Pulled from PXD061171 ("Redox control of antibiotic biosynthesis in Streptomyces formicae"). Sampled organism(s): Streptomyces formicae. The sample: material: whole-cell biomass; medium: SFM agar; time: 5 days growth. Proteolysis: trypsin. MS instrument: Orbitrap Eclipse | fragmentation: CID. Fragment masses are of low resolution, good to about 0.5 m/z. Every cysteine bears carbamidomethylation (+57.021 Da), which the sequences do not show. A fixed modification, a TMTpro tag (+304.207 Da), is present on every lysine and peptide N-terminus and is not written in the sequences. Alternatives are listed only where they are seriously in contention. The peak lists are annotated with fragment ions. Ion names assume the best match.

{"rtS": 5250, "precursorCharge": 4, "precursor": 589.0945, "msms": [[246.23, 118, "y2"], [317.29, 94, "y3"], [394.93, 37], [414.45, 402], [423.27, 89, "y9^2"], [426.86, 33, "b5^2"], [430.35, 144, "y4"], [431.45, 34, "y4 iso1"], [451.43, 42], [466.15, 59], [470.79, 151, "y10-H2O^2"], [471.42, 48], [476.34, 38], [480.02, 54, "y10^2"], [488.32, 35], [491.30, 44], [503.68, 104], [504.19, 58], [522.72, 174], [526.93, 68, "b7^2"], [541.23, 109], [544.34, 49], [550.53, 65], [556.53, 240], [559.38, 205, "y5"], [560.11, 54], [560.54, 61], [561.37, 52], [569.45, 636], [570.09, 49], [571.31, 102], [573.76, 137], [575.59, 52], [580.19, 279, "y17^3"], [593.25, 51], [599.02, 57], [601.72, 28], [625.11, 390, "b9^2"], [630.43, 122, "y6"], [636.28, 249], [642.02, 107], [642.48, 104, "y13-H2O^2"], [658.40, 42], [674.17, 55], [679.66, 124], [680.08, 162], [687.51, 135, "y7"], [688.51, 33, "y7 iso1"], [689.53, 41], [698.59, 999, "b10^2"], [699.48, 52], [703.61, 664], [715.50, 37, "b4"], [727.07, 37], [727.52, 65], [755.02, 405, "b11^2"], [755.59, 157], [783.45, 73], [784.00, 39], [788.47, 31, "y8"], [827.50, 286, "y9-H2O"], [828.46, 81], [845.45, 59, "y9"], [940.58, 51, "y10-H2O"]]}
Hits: {"LVVVHEAPVFLGTGAEIAAR": "99%"}
Molecular formula: C102[13C]7H178N26[15N]2O29
Theoretical neutral mass: 2352.3490 Da
Matched intensity: 45%
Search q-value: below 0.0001
Protein's organism: Streptomyces formicae